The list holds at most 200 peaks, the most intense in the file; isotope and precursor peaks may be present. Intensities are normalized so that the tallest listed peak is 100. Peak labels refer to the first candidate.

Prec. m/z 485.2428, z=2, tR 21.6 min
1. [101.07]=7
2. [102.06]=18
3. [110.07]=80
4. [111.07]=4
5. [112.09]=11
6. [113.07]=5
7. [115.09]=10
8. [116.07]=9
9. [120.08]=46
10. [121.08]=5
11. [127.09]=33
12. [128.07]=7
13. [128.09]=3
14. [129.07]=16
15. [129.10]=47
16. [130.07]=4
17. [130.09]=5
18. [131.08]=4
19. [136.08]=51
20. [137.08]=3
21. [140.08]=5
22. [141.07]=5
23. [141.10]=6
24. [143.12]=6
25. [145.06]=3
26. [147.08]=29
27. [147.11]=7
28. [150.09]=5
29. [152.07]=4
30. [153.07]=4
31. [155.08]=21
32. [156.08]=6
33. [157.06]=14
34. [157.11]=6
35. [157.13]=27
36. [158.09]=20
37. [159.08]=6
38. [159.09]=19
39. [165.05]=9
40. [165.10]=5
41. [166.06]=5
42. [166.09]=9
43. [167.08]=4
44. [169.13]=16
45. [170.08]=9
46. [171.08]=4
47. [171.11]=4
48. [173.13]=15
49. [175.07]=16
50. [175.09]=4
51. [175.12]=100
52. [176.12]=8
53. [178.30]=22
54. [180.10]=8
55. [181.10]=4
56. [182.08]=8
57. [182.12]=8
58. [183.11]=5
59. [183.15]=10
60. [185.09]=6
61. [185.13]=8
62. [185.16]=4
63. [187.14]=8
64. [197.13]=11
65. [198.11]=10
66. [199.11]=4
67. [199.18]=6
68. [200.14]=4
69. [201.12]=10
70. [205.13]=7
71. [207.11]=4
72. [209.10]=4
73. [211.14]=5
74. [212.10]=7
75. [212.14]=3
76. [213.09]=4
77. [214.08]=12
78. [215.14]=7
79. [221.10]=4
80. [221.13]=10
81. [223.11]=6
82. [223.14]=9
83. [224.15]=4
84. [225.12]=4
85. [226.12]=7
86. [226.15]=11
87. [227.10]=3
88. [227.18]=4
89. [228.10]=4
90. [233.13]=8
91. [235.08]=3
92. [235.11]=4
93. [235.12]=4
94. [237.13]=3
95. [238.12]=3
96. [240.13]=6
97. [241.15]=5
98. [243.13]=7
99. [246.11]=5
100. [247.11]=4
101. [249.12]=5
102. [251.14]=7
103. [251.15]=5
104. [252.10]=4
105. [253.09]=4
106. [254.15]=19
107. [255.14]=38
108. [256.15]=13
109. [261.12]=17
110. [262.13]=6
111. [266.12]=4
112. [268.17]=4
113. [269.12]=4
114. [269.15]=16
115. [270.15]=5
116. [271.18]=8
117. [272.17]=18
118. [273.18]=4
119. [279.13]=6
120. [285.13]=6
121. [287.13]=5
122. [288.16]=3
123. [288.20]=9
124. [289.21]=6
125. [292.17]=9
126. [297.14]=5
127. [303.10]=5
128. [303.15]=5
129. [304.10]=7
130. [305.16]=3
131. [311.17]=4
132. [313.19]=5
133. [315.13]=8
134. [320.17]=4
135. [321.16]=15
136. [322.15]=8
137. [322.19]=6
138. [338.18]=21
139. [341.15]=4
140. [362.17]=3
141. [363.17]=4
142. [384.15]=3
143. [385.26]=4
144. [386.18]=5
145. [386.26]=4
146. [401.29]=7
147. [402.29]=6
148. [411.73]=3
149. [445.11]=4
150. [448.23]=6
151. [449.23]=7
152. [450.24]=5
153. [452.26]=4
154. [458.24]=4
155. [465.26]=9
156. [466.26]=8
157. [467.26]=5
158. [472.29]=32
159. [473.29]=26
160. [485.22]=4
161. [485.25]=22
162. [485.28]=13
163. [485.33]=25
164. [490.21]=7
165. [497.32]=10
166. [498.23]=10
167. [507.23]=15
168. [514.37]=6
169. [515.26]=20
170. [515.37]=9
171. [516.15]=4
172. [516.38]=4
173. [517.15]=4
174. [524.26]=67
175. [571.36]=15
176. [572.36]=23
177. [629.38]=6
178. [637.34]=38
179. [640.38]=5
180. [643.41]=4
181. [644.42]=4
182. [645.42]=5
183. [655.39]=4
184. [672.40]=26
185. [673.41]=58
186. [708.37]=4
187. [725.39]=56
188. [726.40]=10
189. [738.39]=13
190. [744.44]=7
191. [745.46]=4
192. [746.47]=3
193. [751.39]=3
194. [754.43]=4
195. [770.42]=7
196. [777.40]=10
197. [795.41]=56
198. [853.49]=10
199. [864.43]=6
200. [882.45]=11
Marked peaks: {"175.12": "y1", "338.18": "y2", "524.26": "y3", "637.34": "y4", "738.39": "y5", "795.41": "y6", "882.45": "y7", "175.07": "b2", "157.11": "y1-H2O", "158.09": "y1-NH3", "320.17": "y2-H2O", "321.16": "y2-NH3", "507.23": "y3-NH3", "777.40": "y6-H2O", "864.43": "y7-H2O", "157.06": "b2-H2O", "214.08": "b3-H2O", "315.13": "b4-H2O", "147.08": "a2", "228.10": "int(SGT-H2O)", "246.11": "int(SGT)", "458.24": "int(GTIW)", "112.09": "imm. R-NH3", "136.08": "imm. Y", "159.09": "imm. W", "137.08": "imm. Y iso1", "176.12": "y1 iso1"}
Sequence: SSGTIWYR
Probability: 0.99
Formula: C44H64N12O13
Theoretical neutral mass: 968.4716 Da
Precursor mass error: -0.5 ppm
Protein: Nidogen (O3P69_001683, A0AAW0V3S5)
Residues: 108-115
Protein's organism: Scylla paramamosain
Precursor neutral mass: 968.471 Da
Residues the ladder does not order: none

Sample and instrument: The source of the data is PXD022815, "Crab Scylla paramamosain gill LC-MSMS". The material is from Scylla paramamosain. The proteins had been digested by trypsin. Mass spectrometer Orbitrap Fusion Lumos, fragmentation HCD.